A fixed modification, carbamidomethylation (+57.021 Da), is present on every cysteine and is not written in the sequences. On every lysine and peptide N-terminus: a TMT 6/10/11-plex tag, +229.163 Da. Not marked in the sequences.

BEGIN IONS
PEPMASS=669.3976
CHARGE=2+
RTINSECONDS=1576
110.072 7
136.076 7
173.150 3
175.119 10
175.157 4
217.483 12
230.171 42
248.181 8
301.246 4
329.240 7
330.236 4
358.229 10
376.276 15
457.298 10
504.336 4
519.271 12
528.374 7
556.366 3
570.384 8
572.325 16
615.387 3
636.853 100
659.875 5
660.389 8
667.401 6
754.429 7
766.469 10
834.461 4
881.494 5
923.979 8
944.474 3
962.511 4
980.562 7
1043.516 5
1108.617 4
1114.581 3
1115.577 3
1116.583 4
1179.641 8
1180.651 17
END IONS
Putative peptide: QVDVYQK (secure)
PTMs: only the fixed ones
Calculated monoisotopic mass: 1336.7756 Da
Mass error: +3.7 ppm
Matched intensity: 37%
Backbone bonds with an ion: 6 of 6
Neutral mass: 1336.781 Da
Termini: one end was not made by the enzyme
Residues the ladder does not order: none
Identified fragments: 136.076 [immonium Y], 230.171 [intact tag], 330.236 [a1], 358.229 [b1], 376.276 [y1], 457.298 [b2], 504.336 [y2], 572.325 [b3], 660.389 [precursor-H2O++], 667.401 [y3], 766.469 [y4], 834.461 [b5], 881.494 [y5], 962.511 [b6], 980.562 [y6]

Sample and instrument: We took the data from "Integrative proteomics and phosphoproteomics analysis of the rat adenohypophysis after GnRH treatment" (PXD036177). Species of origin: Rattus norvegicus. Sample details: material: adenohypophysis; multiplexed conditions: negative control and GnRH (gonadorelin) treated. Enzymatic digestion was performed using trypsin. MS/MS on Q Exactive HF, fragmentation by HCD.